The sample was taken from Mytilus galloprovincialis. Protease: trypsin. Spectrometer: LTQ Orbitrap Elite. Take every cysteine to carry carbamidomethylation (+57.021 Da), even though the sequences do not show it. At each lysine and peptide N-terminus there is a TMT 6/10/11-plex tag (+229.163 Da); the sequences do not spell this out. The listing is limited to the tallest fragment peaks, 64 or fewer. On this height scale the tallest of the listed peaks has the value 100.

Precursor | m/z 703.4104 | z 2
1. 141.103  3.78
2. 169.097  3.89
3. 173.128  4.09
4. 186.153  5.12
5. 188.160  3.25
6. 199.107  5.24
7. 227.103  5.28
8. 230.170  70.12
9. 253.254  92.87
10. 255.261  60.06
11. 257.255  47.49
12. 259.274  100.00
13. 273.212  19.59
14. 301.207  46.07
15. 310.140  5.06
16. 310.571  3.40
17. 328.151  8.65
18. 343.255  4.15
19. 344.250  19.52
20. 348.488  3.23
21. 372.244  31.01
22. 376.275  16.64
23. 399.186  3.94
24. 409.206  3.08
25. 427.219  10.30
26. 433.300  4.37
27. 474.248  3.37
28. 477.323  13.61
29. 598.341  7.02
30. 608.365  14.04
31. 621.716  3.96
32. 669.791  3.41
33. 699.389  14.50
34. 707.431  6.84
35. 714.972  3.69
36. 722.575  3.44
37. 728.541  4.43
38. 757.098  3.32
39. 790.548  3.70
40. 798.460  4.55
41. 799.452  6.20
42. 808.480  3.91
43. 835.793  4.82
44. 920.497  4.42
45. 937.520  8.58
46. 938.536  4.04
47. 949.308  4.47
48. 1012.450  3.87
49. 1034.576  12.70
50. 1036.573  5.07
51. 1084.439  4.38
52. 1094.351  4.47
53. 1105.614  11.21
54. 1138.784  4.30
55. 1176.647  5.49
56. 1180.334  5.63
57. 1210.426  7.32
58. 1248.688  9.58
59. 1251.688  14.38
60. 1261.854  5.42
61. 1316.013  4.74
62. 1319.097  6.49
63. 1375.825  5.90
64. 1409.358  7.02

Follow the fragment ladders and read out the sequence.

Precursor record: m/z 703.4104 | charge 2+ | neutral mass 1404.806 Da.

The y-ion series, read from the C-terminus, with a start of 19.018 (water plus a proton):
y1 376.275: +357.257 = K(+229.16)
y2 477.323: +101.048 = T
y3 608.365: +131.042 = M
y4 707.431: +99.066 = V
y5 808.480: +101.049 = T
y6 937.520: +129.040 = E
y7 1034.576: +97.056 = P
y8 1105.614: +71.038 = A
Step from the final y ion to the whole peptide (MH+): 300.20 = A with the terminal +229.16

Series: b; read from: N-terminus; start: a proton (1.007):
b1 301.207: +300.200 = A with the terminal +229.16
b2 372.244: +71.037 = A
b4 598.341: +226.097 = maybe E + P; order not shown
b5 699.389: +101.048 = T
b6 798.460: +99.071 = V
From the last b ion to the whole peptide (MH+ - H2O): 589.34 = residues left unassigned

The matched sequence, AAPETVMTK, has a theoretical mass of 1404.805 Da.

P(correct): 0.99
Ions assigned:
230.170  tag ion
273.212  a1
301.207  b1
310.140  int(PET-H2O)
328.151  int(PET)
344.250  a2
372.244  b2
376.275  y1
399.186  int(APET)
427.219  int(PETV)
477.323  y2
598.341  b4
608.365  y3
699.389  b5
707.431  y4
798.460  b6
808.480  y5
920.497  y6-NH3
937.520  y6
1034.576  y7
1105.614  y8